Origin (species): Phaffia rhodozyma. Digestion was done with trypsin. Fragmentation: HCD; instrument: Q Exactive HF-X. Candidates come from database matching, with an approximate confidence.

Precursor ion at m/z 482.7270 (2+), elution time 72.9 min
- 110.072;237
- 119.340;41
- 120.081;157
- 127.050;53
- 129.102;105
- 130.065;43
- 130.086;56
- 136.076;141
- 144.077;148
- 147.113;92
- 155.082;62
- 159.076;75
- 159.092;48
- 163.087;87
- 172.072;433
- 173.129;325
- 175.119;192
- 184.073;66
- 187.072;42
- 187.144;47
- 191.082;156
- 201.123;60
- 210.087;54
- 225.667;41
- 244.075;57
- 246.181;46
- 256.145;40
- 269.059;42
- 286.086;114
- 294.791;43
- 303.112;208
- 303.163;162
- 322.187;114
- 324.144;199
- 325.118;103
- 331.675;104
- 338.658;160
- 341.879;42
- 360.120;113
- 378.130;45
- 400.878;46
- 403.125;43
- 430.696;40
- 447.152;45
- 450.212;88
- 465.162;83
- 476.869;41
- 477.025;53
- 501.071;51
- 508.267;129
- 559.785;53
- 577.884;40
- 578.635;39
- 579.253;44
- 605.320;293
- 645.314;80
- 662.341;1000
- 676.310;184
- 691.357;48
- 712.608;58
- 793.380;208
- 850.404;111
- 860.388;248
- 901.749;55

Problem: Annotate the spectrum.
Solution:
m/z 175.119: y1 +R
m/z 322.187: y2 +F
m/z 508.267: y3 +W
m/z 605.320: y4 +P
m/z 303.163: y4(2+)
m/z 662.341: y5 +G
m/z 331.675: y5(2+)
m/z 793.380: y6 +M
m/z 850.404: y7 +G
m/z 172.072: b2 +NG
m/z 303.112: b3 +M
m/z 645.314: y5-NH3
m/z 286.086: b3-NH3
m/z 144.077: a2
m/z 155.082: int GP
m/z 120.081: Imm-F
m/z 159.092: Imm-W

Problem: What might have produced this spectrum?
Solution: NGMGPWFR (high, 99%)